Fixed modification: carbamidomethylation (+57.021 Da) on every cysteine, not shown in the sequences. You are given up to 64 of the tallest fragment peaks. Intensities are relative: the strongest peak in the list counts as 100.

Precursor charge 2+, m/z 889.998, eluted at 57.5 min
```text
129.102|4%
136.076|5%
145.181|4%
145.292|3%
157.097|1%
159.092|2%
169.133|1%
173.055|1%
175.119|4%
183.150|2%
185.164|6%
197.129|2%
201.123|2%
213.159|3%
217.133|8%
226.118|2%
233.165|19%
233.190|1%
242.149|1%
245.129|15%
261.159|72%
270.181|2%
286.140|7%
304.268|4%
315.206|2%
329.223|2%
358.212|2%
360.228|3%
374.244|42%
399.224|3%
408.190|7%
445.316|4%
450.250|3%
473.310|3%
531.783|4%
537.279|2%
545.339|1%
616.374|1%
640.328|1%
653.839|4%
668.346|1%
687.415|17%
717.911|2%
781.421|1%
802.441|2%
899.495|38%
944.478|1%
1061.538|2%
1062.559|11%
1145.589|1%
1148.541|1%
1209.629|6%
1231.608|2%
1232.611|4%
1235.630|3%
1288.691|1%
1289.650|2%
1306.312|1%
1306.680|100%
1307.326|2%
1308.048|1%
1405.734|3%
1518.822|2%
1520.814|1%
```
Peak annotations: 136.076 is immonium Y | 169.133 is VP-CO internal | 175.119 is y1 | 185.164 is LV-CO internal | 197.129 is VP internal | 201.123 is SL internal | 213.159 is LV internal | 217.133 is PF-CO internal | 233.165 is a2 | 245.129 is PF internal | 261.159 is b2 | 360.228 is FLV internal | 374.244 is b3 | 408.190 is PFY internal | 445.316 is a4 | 450.250 is y9++ | 473.310 is b4 | 531.783 is y10++ | 545.339 is y5 | 616.374 is y6 | 653.839 is y12++ | 687.415 is y7 | 802.441 is y8 | 899.495 is y9 | 1062.559 is y10 | 1209.629 is y11 | 1289.650 is y12-NH3 | 1306.680 is y12 | 1405.734 is y13 | 1518.822 is y14
Best hit: LFLVPFYPDAASLVAR - 0.99
Modifications: none; Molecular formula: C87H131N19O21; Monoisotopic mass: 1777.9767 Da; Share of listed intensity explained: 84%; Bonds covered: 11 of 15; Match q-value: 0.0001; Measured neutral mass: 1777.981 Da; Residues the ladder does not order: L1-F2, S12-A15

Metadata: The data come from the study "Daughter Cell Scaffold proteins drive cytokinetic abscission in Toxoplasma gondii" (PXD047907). Taxon: Toxoplasma gondii GT1. Experimental condition: material: tachyzoites. Enzyme: trypsin. Acquired on Q Exactive.